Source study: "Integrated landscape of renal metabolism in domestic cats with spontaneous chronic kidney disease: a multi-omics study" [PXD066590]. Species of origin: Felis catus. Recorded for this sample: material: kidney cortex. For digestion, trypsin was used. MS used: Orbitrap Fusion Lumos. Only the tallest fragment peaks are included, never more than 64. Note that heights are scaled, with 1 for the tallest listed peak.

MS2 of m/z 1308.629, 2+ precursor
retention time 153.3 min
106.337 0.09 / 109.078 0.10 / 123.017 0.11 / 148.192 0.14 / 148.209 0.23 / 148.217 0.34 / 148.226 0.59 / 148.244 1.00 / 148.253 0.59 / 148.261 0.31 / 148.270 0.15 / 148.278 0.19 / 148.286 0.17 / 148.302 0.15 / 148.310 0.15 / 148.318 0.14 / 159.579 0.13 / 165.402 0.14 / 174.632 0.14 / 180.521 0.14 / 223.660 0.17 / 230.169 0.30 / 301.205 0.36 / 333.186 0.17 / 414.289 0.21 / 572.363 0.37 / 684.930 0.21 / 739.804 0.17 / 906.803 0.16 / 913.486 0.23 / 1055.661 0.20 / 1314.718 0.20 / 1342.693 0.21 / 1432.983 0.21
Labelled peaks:
572.363  b4
301.205  b1
230.169  intact tag
913.486  b7
414.289  b2
Proposed sequence: [+229.1629]-ALGTPEDGMTLC[+57.0215]MFMQNTLTR
Posterior probability: 0.60